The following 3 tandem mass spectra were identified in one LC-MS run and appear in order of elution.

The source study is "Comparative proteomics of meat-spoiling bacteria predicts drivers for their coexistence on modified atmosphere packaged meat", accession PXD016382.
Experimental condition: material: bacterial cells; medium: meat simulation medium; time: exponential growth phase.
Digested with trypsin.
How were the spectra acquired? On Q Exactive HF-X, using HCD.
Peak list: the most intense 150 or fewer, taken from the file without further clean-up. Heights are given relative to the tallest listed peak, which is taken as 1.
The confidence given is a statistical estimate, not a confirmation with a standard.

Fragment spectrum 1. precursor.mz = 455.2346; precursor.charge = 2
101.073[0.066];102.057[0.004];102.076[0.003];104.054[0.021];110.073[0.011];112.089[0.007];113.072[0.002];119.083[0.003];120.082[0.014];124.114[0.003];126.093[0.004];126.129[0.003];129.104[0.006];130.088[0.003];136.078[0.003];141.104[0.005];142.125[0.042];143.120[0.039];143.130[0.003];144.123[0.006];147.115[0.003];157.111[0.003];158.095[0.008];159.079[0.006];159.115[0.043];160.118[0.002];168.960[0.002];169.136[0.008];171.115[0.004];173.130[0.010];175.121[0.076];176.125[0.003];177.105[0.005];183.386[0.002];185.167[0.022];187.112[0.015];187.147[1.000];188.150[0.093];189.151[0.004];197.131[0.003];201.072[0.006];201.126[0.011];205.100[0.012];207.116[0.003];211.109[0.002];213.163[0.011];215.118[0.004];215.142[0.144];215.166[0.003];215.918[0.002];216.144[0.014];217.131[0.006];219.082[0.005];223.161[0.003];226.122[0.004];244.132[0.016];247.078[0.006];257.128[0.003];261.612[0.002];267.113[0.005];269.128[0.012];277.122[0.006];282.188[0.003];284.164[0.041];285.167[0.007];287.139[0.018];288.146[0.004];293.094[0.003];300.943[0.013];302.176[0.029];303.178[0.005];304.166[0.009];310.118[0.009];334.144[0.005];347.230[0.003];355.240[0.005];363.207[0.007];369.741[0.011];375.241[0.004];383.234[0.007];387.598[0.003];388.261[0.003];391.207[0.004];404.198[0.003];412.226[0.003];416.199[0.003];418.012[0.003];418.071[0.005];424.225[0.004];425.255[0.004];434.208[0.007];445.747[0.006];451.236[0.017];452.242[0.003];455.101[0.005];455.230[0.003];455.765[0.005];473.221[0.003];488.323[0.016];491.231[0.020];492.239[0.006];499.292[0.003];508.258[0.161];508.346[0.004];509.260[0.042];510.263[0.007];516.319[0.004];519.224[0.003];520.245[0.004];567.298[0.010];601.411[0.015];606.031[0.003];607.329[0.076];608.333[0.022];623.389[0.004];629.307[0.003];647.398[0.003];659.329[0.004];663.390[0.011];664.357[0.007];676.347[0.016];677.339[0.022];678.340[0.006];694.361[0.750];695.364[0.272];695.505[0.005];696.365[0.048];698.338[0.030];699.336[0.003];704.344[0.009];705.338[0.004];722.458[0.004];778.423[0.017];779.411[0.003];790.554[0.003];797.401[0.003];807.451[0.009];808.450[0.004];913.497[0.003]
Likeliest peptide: MDFQQLK
Estimated probability: 90%
Formula: C40H64N10O12S; From protein: Helix-turn-helix domain-containing protein (RAK27_12105, A0AAW9K7L0); Observed mass: 908.455 Da
Labelled peaks: immonium M at 104.05; immonium F at 120.08; y1-H2O at 129.10; y1-NH3 at 130.09; y1 at 147.12; a2 at 219.08; b2 at 247.08; y3 at 388.26; precursor^2 at 455.23; y4-NH3 at 499.29; y4 at 516.32; y5 at 663.39; y6 at 778.42

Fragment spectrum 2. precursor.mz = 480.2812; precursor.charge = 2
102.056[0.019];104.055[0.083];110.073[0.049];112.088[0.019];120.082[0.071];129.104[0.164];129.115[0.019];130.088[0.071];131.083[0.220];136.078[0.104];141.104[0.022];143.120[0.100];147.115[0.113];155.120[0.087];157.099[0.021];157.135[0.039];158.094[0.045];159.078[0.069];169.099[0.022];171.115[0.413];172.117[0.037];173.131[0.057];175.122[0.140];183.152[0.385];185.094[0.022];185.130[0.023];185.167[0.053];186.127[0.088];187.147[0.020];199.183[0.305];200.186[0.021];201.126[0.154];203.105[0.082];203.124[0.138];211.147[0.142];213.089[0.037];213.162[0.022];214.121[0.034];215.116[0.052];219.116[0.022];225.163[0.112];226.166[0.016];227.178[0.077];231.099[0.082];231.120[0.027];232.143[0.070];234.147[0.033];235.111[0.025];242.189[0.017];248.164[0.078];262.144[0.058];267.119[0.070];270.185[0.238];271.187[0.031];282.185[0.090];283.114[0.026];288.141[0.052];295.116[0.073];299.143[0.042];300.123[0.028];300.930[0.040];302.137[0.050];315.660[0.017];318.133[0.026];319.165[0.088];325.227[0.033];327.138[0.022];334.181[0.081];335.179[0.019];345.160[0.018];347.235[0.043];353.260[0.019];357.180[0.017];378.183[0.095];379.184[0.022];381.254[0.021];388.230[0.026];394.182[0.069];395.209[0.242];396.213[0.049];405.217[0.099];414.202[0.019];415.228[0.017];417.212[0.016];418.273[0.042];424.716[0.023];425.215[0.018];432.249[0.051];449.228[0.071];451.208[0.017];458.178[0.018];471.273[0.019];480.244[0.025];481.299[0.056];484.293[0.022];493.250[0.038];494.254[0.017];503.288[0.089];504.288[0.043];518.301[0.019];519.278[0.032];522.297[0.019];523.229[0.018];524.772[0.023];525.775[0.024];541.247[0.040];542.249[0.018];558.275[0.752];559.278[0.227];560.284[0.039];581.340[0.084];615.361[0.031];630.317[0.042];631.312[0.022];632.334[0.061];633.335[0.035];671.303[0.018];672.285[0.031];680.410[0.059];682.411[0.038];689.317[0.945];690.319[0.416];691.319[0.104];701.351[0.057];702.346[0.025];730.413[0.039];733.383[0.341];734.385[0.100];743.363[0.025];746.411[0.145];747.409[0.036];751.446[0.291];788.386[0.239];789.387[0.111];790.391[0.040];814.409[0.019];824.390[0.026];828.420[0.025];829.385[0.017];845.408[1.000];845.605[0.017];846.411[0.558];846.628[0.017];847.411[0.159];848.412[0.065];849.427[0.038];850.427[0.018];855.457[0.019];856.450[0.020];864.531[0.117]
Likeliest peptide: LLTEALGDK
Estimated probability: 90%
Formula: C42H74N10O15; From protein: Enolase (eno, A0AAW9JYH5); Observed mass: 958.548 Da
Labelled peaks: immonium E at 102.06; y1-H2O at 129.10; y1-NH3 at 130.09; y1 at 147.12; a2 at 199.18; a2 iso1 at 200.19; b2 at 227.18; y2 at 262.14; y3-NH3 at 302.14; y3 at 319.17; y4-NH3 at 415.23; y4 at 432.25; precursor-H2O^2 at 471.27; y5 at 503.29; y5 iso1 at 504.29; y6 at 632.33; y6 iso1 at 633.34; b7-H2O at 680.41; y7 at 733.38; y7 iso1 at 734.39
Looks chimeric with: IGVMYYGR/2 at m/z 479.75, with b2 at 171.12; y1 at 175.12; y2 at 232.14; b3 at 270.19; y3 at 395.21; y4 at 558.28; y5 at 689.32; y6 at 788.39; y7 at 845.41

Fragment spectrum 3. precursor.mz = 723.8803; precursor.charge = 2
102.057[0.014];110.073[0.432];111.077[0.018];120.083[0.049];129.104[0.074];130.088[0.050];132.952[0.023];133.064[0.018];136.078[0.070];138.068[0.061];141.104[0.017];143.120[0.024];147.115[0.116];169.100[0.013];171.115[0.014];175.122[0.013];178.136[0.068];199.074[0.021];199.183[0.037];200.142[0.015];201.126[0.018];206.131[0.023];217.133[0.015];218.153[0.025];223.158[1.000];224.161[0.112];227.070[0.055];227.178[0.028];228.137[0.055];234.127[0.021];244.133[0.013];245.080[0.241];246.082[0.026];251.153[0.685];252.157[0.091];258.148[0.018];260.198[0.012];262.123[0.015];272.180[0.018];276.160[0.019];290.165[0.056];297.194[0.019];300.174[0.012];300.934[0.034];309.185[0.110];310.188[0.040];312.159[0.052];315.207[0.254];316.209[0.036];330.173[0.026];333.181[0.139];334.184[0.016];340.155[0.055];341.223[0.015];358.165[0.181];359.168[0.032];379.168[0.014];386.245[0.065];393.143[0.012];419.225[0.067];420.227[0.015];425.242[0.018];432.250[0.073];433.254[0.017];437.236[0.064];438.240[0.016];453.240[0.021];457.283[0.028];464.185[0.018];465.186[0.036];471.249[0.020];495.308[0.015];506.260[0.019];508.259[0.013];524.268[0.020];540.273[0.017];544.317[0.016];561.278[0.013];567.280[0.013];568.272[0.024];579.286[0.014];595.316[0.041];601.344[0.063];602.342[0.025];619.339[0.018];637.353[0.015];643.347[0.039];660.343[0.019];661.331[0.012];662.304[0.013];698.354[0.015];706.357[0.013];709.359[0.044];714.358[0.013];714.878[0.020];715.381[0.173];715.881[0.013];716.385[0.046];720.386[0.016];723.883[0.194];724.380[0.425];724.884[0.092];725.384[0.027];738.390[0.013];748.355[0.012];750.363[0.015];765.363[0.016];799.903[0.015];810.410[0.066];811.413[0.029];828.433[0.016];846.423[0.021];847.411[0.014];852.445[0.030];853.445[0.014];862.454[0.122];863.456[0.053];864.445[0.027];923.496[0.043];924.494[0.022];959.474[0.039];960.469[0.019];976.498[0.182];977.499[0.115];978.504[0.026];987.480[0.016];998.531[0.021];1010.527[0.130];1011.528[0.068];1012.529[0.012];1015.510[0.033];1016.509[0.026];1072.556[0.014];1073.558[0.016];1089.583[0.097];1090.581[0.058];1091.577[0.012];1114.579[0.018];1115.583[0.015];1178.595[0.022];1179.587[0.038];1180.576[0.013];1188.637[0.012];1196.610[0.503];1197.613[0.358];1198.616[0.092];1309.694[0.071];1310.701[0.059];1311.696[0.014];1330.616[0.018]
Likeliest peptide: HIWSLTNYVGEK
Estimated probability: 99%
Formula: C67H99N17O19; From protein: Thermonuclease family protein (RAK27_07500, A0AAW9JSK3); Observed mass: 1445.746 Da
Labelled peaks: immonium E at 102.06; immonium H at 110.07; immonium H iso1 at 111.08; y1-H2O at 129.10; y1-NH3 at 130.09; immonium Y at 136.08; y1 at 147.12; internal SL at 201.13; a2 at 223.16; a2 iso1 at 224.16; b2 at 251.15; b2 iso1 at 252.16; y2-H2O at 258.15; internal IW-CO at 272.18; y2 at 276.16; internal IW at 300.17; y3 at 333.18; y3 iso1 at 334.18; internal TNY at 379.17; b3-H2O at 419.23; b3-H2O iso1 at 420.23; y4 at 432.25; y4 iso1 at 433.25; b3 at 437.24; b3 iso1 at 438.24; b4-H2O at 506.26; b8^2 at 508.26; b4 at 524.27; y5 at 595.32; b5-H2O at 619.34; b5 at 637.35; y6 at 709.36; precursor-H2O^2 at 714.88; b6-H2O at 720.39; precursor^2 at 723.88; y7 at 810.41; y7 iso1 at 811.41; b7 at 852.45; b7 iso1 at 853.45; y8 at 923.50; y8 iso1 at 924.49; y9 at 1010.53; y9 iso1 at 1011.53; y9 iso2 at 1012.53; b8 at 1015.51; b8 iso1 at 1016.51; b9 at 1114.58; b9 iso1 at 1115.58; y10-H2O at 1178.60; y10-NH3 at 1179.59; y10 at 1196.61; y10 iso1 at 1197.61; y10 iso2 at 1198.62; y11 at 1309.69; y11 iso1 at 1310.70; y11 iso2 at 1311.70
Looks chimeric with: EDILNFNGSAAPAK/2 at m/z 723.87, with y2 at 218.15; b2 at 245.08; y3 at 315.21; b3 at 358.17; y4 at 386.25; y5 at 457.28; b4 at 471.25; y6 at 544.32; y8 at 715.38; y9 at 862.45; y10 at 976.50; y11 at 1089.58